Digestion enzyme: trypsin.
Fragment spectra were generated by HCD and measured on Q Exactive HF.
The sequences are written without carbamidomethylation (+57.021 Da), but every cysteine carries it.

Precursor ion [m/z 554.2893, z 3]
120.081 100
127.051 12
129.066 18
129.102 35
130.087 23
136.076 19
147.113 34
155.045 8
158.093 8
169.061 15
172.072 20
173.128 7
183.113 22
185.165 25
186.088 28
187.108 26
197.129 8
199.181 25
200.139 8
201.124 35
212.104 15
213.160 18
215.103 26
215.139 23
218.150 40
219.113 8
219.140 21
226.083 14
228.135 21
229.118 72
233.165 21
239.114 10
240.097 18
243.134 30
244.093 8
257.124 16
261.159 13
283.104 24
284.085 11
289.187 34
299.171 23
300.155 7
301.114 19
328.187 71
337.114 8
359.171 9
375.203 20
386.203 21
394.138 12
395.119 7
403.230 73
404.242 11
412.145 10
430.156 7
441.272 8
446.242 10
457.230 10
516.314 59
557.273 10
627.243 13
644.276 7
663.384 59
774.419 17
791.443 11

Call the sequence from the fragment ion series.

A neutral mass of 1659.846 Da follows from the precursor at m/z 554.2893 with charge 3+.

y series from the C-terminal end, starting value H2O + H+ (19.018):
y1 147.113: +128.095 = K
y2 218.150: +71.037 = A
y3 289.187: +71.037 = A
y4 403.230: +114.043 = N
y5 516.314: +113.084 = L/I
y6 663.384: +147.070 = F
y7 791.443: +128.059 = Q
How far from the last y ion to MH+? 869.41 = a gap, not read here

Take a proton (1.007) as the start and read the b series from the N-terminus:
b2 229.118: +228.111 = a gap consistent with D + L/I, or E + V, or M + P
b3 328.187: +99.069 = V
b4 441.272: +113.085 = L/I

Joining the ladders at b 441.272 and y 791.443: 429.15 = a gap, not read here

What the steps support is <gap 228.111>VL<gap 429.15>QFLNAAK; they leave the rest open. Each L may be isoleucine.

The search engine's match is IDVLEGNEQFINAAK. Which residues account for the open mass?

228.111: ID, 228.111 by calculation
429.15: EGNE, 429.150 by calculation
Whole peptide: calculated 1659.847 Da, measured 1659.846.

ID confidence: confident
Assigned peaks:
mz,ion
120.081,Imm-F
129.102,y1-H2O
130.087,y1-NH3
147.113,y1
158.093,internal NA-CO
172.072,internal GN
185.165,internal VL-CO
186.088,internal NA
187.108,internal DV-CO
200.139,y2-H2O
201.124,a2
213.160,internal VL
215.103,internal DV
215.139,internal LE-CO
218.150,y2
226.083,internal NE-H2O
228.135,internal IN
229.118,b2
233.165,internal FI-CO
243.134,internal LE
244.093,internal NE
257.124,internal NAA
261.159,internal FI
283.104,internal EGN-H2O
289.187,y3
299.171,internal INA
300.155,internal LEG
301.114,internal EGN
328.187,b3
375.203,internal FIN
386.203,y4-NH3
403.230,y4
430.156,internal EGNE
441.272,b4
446.242,internal FINA
457.230,internal DVLE
516.314,y5
663.384,y6
774.419,y7-NH3
791.443,y7